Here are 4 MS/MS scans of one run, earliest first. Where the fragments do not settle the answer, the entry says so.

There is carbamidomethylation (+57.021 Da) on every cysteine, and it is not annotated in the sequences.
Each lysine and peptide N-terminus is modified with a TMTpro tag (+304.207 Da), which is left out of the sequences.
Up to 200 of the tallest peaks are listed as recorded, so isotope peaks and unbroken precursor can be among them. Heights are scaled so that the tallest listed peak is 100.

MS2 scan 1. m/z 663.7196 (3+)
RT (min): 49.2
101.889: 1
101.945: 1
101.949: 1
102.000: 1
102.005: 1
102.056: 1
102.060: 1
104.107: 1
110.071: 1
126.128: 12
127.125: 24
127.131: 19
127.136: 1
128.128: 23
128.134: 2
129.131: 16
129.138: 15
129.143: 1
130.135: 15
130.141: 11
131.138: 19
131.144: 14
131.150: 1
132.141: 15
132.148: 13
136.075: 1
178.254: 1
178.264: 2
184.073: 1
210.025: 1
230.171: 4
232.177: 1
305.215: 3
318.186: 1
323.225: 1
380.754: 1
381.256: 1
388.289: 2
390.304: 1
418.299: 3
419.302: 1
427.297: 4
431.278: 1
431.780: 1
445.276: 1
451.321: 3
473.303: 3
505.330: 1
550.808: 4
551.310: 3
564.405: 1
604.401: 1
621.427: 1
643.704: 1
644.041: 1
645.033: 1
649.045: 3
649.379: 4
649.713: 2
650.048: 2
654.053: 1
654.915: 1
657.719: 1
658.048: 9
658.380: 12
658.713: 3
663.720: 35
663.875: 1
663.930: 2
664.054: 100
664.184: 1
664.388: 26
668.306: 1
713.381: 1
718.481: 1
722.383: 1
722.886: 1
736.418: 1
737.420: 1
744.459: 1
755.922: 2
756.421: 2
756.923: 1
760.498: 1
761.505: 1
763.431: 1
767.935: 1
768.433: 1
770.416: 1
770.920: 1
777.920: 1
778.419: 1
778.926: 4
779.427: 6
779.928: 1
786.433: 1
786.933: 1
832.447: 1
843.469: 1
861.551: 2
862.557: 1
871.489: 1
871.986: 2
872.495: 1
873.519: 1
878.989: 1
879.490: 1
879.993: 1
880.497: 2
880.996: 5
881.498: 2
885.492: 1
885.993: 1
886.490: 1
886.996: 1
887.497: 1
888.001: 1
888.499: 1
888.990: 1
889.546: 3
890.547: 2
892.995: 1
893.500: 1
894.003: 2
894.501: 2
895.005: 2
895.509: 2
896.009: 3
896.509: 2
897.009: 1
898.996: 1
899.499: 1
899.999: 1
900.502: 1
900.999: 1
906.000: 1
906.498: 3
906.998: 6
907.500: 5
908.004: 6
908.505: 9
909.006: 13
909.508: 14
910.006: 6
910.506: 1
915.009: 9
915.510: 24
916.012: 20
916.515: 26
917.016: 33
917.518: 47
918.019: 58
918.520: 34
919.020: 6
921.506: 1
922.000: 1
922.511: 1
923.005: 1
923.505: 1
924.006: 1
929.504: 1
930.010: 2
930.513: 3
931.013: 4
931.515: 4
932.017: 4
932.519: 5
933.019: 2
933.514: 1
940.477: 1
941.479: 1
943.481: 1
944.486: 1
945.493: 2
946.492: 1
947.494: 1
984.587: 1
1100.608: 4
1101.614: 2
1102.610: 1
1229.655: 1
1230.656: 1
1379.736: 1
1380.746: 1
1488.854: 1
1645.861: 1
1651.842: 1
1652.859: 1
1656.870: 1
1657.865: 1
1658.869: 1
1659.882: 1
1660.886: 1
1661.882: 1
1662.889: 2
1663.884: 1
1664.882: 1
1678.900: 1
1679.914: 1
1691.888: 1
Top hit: not identified

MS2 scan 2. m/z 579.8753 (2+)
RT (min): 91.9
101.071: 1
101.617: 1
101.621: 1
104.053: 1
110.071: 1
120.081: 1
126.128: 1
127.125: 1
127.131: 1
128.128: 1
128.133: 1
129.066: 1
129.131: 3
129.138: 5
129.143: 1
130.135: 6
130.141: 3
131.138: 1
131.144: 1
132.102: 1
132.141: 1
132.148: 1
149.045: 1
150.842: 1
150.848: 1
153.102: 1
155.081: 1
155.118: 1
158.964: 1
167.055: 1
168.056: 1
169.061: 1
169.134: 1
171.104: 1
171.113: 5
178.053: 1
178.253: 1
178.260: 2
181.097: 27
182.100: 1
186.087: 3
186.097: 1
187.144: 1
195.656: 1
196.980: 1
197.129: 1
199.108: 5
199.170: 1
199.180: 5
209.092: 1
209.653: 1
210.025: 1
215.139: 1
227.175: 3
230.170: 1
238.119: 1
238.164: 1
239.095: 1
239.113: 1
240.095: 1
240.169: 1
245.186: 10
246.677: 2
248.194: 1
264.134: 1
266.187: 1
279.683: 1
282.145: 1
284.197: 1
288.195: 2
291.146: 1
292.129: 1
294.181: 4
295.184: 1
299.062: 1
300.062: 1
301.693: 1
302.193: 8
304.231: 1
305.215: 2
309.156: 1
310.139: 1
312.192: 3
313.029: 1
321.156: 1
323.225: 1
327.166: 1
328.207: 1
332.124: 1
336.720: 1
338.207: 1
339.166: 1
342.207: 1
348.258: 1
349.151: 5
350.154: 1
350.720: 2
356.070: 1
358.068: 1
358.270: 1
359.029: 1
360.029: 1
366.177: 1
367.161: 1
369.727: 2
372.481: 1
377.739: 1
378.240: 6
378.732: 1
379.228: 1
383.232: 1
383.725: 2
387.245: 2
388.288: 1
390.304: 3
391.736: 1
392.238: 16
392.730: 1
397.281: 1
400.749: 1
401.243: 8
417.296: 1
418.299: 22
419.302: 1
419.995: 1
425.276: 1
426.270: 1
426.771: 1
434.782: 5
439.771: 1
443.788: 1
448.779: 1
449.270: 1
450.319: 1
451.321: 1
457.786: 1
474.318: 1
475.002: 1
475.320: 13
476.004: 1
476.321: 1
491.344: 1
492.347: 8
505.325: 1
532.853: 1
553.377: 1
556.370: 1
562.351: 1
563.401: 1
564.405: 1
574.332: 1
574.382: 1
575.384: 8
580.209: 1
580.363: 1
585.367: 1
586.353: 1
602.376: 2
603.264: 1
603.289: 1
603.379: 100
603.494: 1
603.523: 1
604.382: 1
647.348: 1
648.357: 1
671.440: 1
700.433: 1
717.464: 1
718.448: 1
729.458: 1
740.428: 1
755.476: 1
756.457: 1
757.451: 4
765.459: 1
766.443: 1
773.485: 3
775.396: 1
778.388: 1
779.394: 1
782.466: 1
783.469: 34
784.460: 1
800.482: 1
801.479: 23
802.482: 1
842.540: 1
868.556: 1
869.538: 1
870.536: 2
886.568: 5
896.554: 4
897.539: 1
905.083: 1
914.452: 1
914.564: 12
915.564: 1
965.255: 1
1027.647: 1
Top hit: IGQPTLLL [secure, 98%]
PTMs: only the fixed ones; Explained intensity: 72%; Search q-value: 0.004; Peptide ends: one end was not made by the enzyme; Residues whose order the peaks leave open: none
Fragment assignments:
| m/z | ion |
|---|---|
| 101.071 | immonium Q |
| 126.128 | tag reporter |
| 127.125 | tag reporter |
| 127.131 | tag reporter |
| 128.128 | tag reporter |
| 128.133 | tag reporter |
| 129.131 | tag reporter |
| 129.138 | tag reporter |
| 129.143 | tag reporter |
| 130.135 | tag reporter |
| 130.141 | tag reporter |
| 131.138 | tag reporter |
| 131.144 | tag reporter |
| 132.141 | tag reporter |
| 132.148 | tag reporter |
| 171.113 | internal-PT-28 |
| 181.097 | internal-PT-18 |
| 182.100 | internal-PT-18+i |
| 186.087 | internal-GQ |
| 187.144 | internal-TL-28 |
| 197.129 | internal-TL-18 |
| 199.108 | internal-PT |
| 215.139 | internal-TL |
| 227.175 | y(2)-18 |
| 245.186 | y(2) |
| 294.181 | internal-PTL-18 |
| 295.184 | internal-PTL-18+i |
| 305.215 | tag ion |
| 309.156 | internal-QPT-18 |
| 312.192 | internal-PTL |
| 327.166 | internal-QPT |
| 358.270 | y(3) |
| 390.304 | a(1) |
| 418.299 | b(1) |
| 419.302 | b(1)+i |
| 425.276 | internal-PTLL |
| 475.320 | b(2) |
| 476.321 | b(2)+i |
| 556.370 | y(5) |
| 575.384 | a(3) |
| 585.367 | b(3)-18 |
| 586.353 | b(3)-17 |
| 603.379 | b(3) |
| 604.382 | b(3)+i |
| 700.433 | b(4) |
| 773.485 | a(5) |
| 783.469 | b(5)-18 |
| 784.460 | b(5)-17 |
| 801.479 | b(5) |
| 802.482 | b(5)+i |
| 886.568 | a(6) |
| 896.554 | b(6)-18 |
| 897.539 | b(6)-17 |
| 914.564 | b(6) |
| 915.564 | b(6)+i |
| 1027.647 | b(7) |

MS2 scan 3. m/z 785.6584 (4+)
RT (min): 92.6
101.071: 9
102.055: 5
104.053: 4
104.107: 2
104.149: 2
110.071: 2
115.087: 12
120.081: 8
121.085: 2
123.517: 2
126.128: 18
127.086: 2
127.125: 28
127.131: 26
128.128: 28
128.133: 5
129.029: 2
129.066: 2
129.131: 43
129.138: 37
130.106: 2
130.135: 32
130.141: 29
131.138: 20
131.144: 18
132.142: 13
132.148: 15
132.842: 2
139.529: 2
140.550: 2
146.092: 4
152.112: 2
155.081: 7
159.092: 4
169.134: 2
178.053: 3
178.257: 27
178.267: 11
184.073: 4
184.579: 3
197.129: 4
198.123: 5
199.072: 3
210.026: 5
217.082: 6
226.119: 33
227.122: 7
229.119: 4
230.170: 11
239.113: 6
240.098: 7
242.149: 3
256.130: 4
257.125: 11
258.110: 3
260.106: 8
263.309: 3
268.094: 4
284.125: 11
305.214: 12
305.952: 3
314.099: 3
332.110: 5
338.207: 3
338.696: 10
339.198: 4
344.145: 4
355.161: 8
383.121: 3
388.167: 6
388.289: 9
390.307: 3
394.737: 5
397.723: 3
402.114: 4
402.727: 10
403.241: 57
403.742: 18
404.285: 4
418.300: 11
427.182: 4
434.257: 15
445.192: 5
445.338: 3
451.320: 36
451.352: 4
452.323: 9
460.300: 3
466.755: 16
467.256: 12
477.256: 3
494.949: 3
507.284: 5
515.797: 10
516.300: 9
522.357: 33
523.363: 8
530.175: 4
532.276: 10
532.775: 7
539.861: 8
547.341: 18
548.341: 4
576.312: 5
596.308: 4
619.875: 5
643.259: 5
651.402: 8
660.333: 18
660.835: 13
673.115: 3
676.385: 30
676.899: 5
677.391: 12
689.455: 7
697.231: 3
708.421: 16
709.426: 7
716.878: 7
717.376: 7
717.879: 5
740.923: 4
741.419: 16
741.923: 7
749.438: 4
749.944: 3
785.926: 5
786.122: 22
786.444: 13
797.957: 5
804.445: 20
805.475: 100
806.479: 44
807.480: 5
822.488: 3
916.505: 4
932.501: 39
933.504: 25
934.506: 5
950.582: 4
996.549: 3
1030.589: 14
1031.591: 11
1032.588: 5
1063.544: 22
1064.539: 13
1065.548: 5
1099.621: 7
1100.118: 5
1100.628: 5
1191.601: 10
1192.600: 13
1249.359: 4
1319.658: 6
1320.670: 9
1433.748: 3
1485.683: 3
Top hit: ELEQQMQQILDDTSEP(+15.99)QPGEAK at M+1 [probable, 90%]
PTMs: oxidation on P16; Explained intensity: 67%; Residues whose order the peaks leave open: I9-Q17
Fragment assignments:
| m/z | ion |
|---|---|
| 101.071 | immonium Q |
| 102.055 | immonium E |
| 104.053 | immonium M |
| 126.128 | tag reporter |
| 127.086 | internal-PG-28 |
| 127.125 | tag reporter |
| 127.131 | tag reporter |
| 128.128 | tag reporter |
| 128.133 | tag reporter |
| 129.131 | tag reporter |
| 129.138 | tag reporter |
| 130.135 | tag reporter |
| 130.141 | tag reporter |
| 131.138 | tag reporter |
| 131.144 | tag reporter |
| 132.142 | tag reporter |
| 132.148 | tag reporter |
| 155.081 | internal-PG |
| 198.123 | internal-QP-28 |
| 199.072 | internal-DT-18 |
| 217.082 | internal-DT |
| 226.119 | internal-QP |
| 227.122 | internal-QP+i |
| 229.119 | internal-LD |
| 240.098 | internal-EQ-18 |
| 242.149 | internal-QI |
| 257.125 | internal-QQ |
| 258.110 | internal-EQ |
| 260.106 | internal-QM |
| 284.125 | internal-PGE |
| 305.214 | tag ion |
| 314.099 | internal-DDT-18 |
| 332.110 | internal-DDT |
| 344.145 | internal-LDD |
| 355.161 | internal-PGEA |
| 388.167 | internal-QQM |
| 403.241 | y(5)(2+) |
| 403.742 | y(5)(2+)+i |
| 434.257 | b(1) |
| 445.192 | internal-LDDT |
| 451.320 | y(1) |
| 452.323 | y(1)+i |
| 522.357 | y(2) |
| 523.363 | y(2)+i |
| 547.341 | b(2) |
| 548.341 | b(2)+i |
| 651.402 | y(3) |
| 676.385 | b(3) |
| 677.391 | b(3)+i |
| 708.421 | y(4) |
| 709.426 | y(4)+i |
| 804.445 | b(4) |
| 805.475 | y(5) |
| 806.479 | y(5)+i |
| 807.480 | y(5)+2i |
| 916.505 | y(6)-17 |
| 932.501 | b(5) |
| 933.504 | b(5)+i |
| 934.506 | b(5)+2i |
| 1063.544 | b(6) |
| 1064.539 | b(6)+i |
| 1065.548 | b(6)+2i |
| 1191.601 | b(7) |
| 1192.600 | b(7)+i |
| 1319.658 | b(8) |
| 1320.670 | b(8)+i |

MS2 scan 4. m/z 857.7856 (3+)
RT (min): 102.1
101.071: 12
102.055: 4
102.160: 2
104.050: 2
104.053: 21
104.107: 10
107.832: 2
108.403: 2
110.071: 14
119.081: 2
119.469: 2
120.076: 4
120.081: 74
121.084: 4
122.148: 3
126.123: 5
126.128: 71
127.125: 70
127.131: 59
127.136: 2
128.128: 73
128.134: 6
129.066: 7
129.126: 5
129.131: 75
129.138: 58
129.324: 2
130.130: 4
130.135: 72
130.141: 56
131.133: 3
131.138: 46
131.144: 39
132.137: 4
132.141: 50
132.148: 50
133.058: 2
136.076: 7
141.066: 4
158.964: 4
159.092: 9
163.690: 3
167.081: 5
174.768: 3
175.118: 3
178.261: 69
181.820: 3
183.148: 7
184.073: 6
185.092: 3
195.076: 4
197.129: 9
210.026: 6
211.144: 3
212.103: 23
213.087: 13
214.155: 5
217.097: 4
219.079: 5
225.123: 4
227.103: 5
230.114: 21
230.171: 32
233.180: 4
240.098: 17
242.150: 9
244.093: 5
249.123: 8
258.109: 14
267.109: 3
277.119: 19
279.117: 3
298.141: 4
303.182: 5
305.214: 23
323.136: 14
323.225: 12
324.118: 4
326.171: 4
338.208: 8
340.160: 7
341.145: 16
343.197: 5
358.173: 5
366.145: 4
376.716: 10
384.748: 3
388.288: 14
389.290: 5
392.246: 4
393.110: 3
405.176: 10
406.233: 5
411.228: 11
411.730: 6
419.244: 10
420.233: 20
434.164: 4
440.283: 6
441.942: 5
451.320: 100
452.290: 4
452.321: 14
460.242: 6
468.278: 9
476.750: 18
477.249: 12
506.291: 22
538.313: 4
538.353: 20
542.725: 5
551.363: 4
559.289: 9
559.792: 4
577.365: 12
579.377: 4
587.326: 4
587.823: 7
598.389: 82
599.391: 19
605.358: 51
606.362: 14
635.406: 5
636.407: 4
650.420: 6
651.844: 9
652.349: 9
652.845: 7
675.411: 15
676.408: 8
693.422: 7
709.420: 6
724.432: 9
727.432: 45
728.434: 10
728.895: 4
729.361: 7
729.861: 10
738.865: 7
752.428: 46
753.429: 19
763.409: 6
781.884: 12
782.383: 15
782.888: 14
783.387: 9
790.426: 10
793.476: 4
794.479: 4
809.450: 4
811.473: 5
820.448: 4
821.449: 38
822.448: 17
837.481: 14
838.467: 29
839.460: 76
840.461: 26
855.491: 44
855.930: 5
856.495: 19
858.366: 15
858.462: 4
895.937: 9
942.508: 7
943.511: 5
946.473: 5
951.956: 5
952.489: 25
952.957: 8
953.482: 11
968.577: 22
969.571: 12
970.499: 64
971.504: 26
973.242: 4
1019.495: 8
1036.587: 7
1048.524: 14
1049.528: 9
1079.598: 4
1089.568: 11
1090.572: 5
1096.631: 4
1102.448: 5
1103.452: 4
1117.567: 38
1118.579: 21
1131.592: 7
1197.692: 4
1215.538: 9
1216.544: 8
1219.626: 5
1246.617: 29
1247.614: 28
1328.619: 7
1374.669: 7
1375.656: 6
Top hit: SNVFSMFEQTQIQEFK [secure, 99%]
PTMs: only the fixed ones; Explained intensity: 70%; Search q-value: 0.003; Peptide ends: one end was not made by the enzyme; Residues whose order the peaks leave open: none
Fragment assignments:
| m/z | ion |
|---|---|
| 101.071 | immonium Q |
| 102.055 | immonium E |
| 104.053 | immonium M |
| 120.081 | immonium F |
| 121.084 | immonium F+i |
| 126.123 | tag reporter |
| 126.128 | tag reporter |
| 127.125 | tag reporter |
| 127.131 | tag reporter |
| 127.136 | tag reporter |
| 128.128 | tag reporter |
| 128.134 | tag reporter |
| 129.126 | tag reporter |
| 129.131 | tag reporter |
| 129.138 | tag reporter |
| 130.130 | tag reporter |
| 130.135 | tag reporter |
| 130.141 | tag reporter |
| 131.133 | tag reporter |
| 131.138 | tag reporter |
| 131.144 | tag reporter |
| 132.137 | tag reporter |
| 132.141 | tag reporter |
| 132.148 | tag reporter |
| 212.103 | internal-QT-18 |
| 214.155 | internal-QI-28 |
| 219.079 | internal-SM |
| 230.114 | internal-QT |
| 240.098 | internal-EQ-18 |
| 242.150 | internal-QI |
| 249.123 | internal-FE-28 |
| 258.109 | internal-EQ |
| 277.119 | internal-FE |
| 279.117 | internal-MF |
| 305.214 | tag ion |
| 340.160 | internal-QTQ-18 |
| 343.197 | internal-TQI |
| 358.173 | internal-QTQ |
| 392.246 | b(1) |
| 405.176 | internal-FEQ |
| 419.244 | y(4)-18(2+) |
| 451.320 | y(1) |
| 452.321 | y(1)+i |
| 506.291 | b(2) |
| 577.365 | a(3) |
| 598.389 | y(2) |
| 599.391 | y(2)+i |
| 605.358 | b(3) |
| 606.362 | b(3)+i |
| 709.420 | y(3)-18 |
| 724.432 | a(4) |
| 727.432 | y(3) |
| 728.434 | y(3)+i |
| 752.428 | b(4) |
| 753.429 | b(4)+i |
| 821.449 | b(5)-18 |
| 822.448 | b(5)-18+i |
| 837.481 | y(4)-18 |
| 838.467 | y(4)-17 |
| 839.460 | b(5) |
| 840.461 | b(5)+i |
| 855.491 | y(4) |
| 856.495 | y(4)+i |
| 942.508 | a(6) |
| 943.511 | a(6)+i |
| 952.489 | b(6)-18 |
| 968.577 | y(5) |
| 970.499 | b(6) |
| 971.504 | b(6)+i |
| 1079.598 | y(6)-17 |
| 1089.568 | a(7) |
| 1090.572 | a(7)+i |
| 1096.631 | y(6) |
| 1117.567 | b(7) |
| 1118.579 | b(7)+i |
| 1197.692 | y(7) |
| 1246.617 | b(8) |
| 1247.614 | b(8)+i |
| 1374.669 | b(9) |

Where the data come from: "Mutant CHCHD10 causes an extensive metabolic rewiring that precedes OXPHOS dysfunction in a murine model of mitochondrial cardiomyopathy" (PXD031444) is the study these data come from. The sample under study is from Mus musculus. Experimental condition: material: heart. Protein cleavage by trypsin. MS/MS on Orbitrap Fusion Lumos, fragmentation by HCD.